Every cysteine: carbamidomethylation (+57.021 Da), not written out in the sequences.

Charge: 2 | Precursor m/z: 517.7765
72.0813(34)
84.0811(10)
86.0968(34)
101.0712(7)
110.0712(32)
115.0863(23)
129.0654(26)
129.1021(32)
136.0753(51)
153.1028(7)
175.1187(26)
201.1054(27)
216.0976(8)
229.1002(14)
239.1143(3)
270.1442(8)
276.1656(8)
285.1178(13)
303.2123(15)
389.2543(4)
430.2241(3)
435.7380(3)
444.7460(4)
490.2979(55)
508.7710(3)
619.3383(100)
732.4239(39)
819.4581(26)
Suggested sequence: AGSSLETITR
Conf.: high
Other possibilities: -
Modifications: none; Molecular formula: C42H75N13O17; Mass error: -1.9 ppm; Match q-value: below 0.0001
Fragment matches: 175.1187 y1, 276.1656 y2, 389.2543 y3, 490.2979 y4, 619.3383 y5, 732.4239 y6, 819.4581 y7, 129.0654 b2, 216.0976 b3, 444.7460 y8-H2O 2+, 285.1178 b4-H2O, 101.0712 a2, 508.7710 precursor-H2O 2+, 86.0968 immonium L/I

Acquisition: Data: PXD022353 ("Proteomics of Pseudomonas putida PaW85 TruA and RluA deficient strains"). Sampled organism(s): Pseudomonas putida KT2440. Protease used: trypsin. Acquisition was done on LTQ Orbitrap XL.